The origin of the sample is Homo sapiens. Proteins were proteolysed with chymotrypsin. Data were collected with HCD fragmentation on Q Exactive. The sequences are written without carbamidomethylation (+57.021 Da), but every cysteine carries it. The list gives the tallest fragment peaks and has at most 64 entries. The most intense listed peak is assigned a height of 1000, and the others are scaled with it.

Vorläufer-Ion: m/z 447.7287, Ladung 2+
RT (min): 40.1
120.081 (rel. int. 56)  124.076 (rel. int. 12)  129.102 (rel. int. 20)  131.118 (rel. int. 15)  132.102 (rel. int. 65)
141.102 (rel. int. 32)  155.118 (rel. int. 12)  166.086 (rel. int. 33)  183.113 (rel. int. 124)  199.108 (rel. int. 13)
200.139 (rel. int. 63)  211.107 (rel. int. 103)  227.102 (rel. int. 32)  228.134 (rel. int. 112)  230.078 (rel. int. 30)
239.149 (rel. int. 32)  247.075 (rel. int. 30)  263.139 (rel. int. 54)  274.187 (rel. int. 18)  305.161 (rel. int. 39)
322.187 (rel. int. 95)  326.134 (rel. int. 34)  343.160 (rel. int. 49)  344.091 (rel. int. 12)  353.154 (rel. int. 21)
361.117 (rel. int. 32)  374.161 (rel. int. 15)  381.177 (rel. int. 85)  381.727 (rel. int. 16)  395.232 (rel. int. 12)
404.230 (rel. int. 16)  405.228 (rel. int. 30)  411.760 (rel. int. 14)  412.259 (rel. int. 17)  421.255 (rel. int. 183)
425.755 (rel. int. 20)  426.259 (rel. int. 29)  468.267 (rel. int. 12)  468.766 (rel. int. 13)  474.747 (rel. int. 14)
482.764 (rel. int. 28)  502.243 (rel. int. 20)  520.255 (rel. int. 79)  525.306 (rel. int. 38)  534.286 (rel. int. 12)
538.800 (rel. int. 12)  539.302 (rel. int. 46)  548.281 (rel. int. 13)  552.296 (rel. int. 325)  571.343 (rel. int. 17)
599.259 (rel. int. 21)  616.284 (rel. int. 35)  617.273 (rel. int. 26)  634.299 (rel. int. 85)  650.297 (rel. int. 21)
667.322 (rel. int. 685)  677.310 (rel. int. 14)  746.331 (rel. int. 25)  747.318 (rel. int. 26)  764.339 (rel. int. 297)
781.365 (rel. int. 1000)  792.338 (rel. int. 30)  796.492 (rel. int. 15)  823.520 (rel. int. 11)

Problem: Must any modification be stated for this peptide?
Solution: No, there is none to report.

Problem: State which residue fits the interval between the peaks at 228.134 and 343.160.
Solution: Observed difference: 115.026. Matching residue: aspartate (D). Residue mass: 115.027.

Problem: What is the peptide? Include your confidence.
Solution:
  INDMVRF - 99%

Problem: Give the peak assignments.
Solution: 166.086 (y1) | 322.187 (y2) | 421.255 (y3) | 552.296 (y4) | 667.322 (y5) | 781.365 (y6) | 228.134 (b2) | 343.160 (b3) | 305.161 (y2-17) | 404.230 (y3-17) | 534.286 (y4-18) | 650.297 (y5-17) | 764.339 (y6-17) | 211.107 (b2-17) | 326.134 (b3-17) | 200.139 (a2) | 230.078 (int(ND)) | 247.075 (int(DM)) | 361.117 (int(NDM)) | 502.243 (int(DMVR)) | 120.081 (F immonium)

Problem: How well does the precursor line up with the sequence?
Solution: The theoretical value, m/z 447.7287, yields a relative error of -0.1 ppm.

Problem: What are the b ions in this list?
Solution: b2 and b3.

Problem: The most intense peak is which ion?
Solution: The peak at m/z 781.365 is assigned to y6, which represents the last 6 residues (NDMVRF), charge 1+.

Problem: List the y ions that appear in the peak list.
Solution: y1, y2, y3, y4, y5 and y6.